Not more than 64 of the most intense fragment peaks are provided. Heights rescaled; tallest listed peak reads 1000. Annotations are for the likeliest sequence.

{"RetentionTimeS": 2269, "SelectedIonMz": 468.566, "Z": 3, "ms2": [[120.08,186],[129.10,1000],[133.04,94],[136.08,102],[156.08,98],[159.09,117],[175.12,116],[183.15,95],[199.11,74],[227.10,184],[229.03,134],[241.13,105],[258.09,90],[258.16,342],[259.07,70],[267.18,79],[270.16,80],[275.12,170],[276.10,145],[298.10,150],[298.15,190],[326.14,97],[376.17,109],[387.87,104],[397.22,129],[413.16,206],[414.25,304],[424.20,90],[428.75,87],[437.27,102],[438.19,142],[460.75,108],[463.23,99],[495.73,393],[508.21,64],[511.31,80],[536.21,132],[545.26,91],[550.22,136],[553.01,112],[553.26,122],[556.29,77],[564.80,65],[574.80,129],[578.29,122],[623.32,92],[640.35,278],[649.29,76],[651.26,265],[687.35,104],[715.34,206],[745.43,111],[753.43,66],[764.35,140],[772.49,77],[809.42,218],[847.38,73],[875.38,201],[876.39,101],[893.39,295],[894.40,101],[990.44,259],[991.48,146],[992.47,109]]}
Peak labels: imm C(cam) (133.04) | imm W (159.09) | y2-H2O (258.09) | y2 (276.10) | b2-NH3 (298.15) | y5 2+ (326.14) | internal-THH (376.17) | b3-NH3 (397.22) | y3 (413.16) | b3 (414.25) | y7-H2O 2+ (438.19) | y8 2+ (495.73) | b4 (511.31) | internal-THHC[+57.0215] (536.21) | y9 2+ (545.26) | y4 (550.22) | b9-NH3 2+ (556.29) | b9 2+ (564.80) | internal-PEITH (578.29) | b5-NH3 (623.32) | b5 (640.35) | y5 (651.26) | b6 (753.43) | y6 (764.35) | y7-H2O (875.38) | y7 (893.39) | y8 (990.44)
Potential peptides: {"KWVPEITHHC[+57.0215]P": "99%"}
Mods: carbamidomethylation on C10
Elemental formula: C64H94N18O16S
Calculated mass: 1402.6816 Da
Matched intensity: 45%
Order not shown by the fragments: K1-W2, C10-P11

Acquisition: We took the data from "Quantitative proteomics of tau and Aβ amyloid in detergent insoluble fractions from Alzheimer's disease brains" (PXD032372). Material from Homo sapiens was analysed. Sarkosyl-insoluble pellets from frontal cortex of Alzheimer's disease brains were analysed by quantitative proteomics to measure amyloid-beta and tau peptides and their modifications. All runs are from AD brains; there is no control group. Experimental condition: material: frontal cortex; clinical group: Alzheimer's disease. Cleaved with Lys-N. Instrument used: Orbitrap Eclipse. Fragmentation used: HCD.